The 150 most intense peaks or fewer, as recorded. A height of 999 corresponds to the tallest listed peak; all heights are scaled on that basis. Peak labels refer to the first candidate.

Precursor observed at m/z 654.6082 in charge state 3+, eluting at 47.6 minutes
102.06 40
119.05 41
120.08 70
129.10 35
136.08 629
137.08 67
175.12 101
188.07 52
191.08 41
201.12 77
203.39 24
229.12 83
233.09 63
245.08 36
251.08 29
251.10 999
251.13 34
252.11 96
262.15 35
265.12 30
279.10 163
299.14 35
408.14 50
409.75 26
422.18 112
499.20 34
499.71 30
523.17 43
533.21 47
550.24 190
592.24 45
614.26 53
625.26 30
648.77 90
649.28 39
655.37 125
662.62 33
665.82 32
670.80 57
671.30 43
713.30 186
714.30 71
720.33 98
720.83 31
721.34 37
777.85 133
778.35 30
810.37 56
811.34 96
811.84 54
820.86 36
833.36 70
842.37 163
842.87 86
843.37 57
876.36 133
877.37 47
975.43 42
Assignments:
* 102.06 = imm E
* 136.08 = imm Y
* 137.08 = imm Y isotope
* 175.12 = y1
* 245.08 = ED internal
* 251.10 = a2
* 252.11 = a2 isotope
* 262.15 = y2
* 279.10 = b2
* 408.14 = b3
* 422.18 = y3
* 523.17 = b4
* 533.21 = y4-17
* 550.24 = y4
* 614.26 = y9^2
* 670.80 = y10^2
* 671.30 = y10^2 isotope
* 713.30 = y5
* 714.30 = y5 isotope
* 720.33 = y11^2
* 720.83 = y11^2 isotope
* 721.34 = y11^2 2nd isotope
* 777.85 = y12^2
* 778.35 = y12^2 isotope
* 833.36 = y13-18^2
* 842.37 = y13^2
* 842.87 = y13^2 isotope
* 843.37 = y13^2 2nd isotope
* 876.36 = y6
* 877.37 = y6 isotope
* 975.43 = y7
Best candidate: DYEDVITEVYYQC(+57.02)SR and a sodium ion in place of a proton (+21.982 Da), position not fixed by the fragments
Confidence: 90%
Other candidates: none close
Protein: Complement factor H (LOC106595673, A0ABM3CBC1); Location: 714-728; Neutral mass: 1960.803 Da

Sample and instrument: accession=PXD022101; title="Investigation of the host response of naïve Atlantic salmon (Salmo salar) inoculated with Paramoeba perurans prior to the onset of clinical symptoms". Derived from Salmo salar. The sample: material: blood serum. The enzyme used for digestion was trypsin. Run on Q Exactive, fragmented with HCD.